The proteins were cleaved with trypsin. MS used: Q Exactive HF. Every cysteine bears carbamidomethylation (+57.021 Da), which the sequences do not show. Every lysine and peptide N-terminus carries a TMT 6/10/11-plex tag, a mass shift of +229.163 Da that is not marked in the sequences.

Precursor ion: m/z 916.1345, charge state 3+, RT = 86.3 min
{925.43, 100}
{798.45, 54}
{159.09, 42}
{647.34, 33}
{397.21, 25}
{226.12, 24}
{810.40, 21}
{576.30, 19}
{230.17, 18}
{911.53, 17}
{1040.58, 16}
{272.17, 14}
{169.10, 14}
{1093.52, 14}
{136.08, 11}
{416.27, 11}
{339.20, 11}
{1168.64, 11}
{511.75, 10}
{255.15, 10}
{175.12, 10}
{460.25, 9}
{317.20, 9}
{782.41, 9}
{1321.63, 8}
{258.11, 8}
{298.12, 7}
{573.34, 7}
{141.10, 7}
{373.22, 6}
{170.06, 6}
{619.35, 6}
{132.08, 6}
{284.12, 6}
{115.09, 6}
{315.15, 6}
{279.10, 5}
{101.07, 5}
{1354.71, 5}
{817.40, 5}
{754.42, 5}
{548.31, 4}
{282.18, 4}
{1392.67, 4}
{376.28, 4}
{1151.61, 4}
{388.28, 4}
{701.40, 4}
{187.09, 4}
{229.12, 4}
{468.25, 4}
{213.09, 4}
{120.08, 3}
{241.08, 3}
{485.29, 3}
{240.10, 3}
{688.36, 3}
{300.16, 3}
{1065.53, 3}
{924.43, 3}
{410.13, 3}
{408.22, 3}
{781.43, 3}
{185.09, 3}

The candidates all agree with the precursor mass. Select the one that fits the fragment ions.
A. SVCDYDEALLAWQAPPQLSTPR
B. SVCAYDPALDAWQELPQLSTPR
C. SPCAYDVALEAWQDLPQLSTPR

SVCAYDPALDAWQELPQLSTPR, listed as B. Tally of matched b and y ions: 10 for A, 20 for B and 10 for C.

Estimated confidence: 99%
Ions assigned: b6 at 925.43, y7 at 798.45, imm W at 159.09, b4 at 647.34, internal-DPAL at 397.21, internal-PQ at 226.12, b5 at 810.40, b3 at 576.30, intact tag at 230.17, y8 at 911.53, y9 at 1040.58, y2 at 272.17, internal-PA at 169.10, b8 at 1093.52, imm Y at 136.08, b2 at 416.27, internal-LPQ at 339.20, y10 at 1168.64, y2-17 at 255.15, y1 at 175.12, y4 at 460.25, b1 at 317.20, a5 at 782.41, b10 at 1321.63, internal-QE at 258.11, y5 at 573.34, internal-PA-28 at 141.10, y3 at 373.22, a4 at 619.35, internal-DPA at 284.12, internal-WQ at 315.15, internal-YD at 279.10, imm Q at 101.07, y11 at 1354.71, a3 at 548.31, internal-PAL at 282.18, b11 at 1392.67, y10-17 at 1151.61, a2 at 388.28, y6 at 701.40, internal-LD at 229.12, internal-QELP at 468.25, internal-DP at 213.09, internal-QE-18 at 240.10, internal-ALD at 300.16, a8 at 1065.53, y7-17 at 781.43, internal-DP-28 at 185.09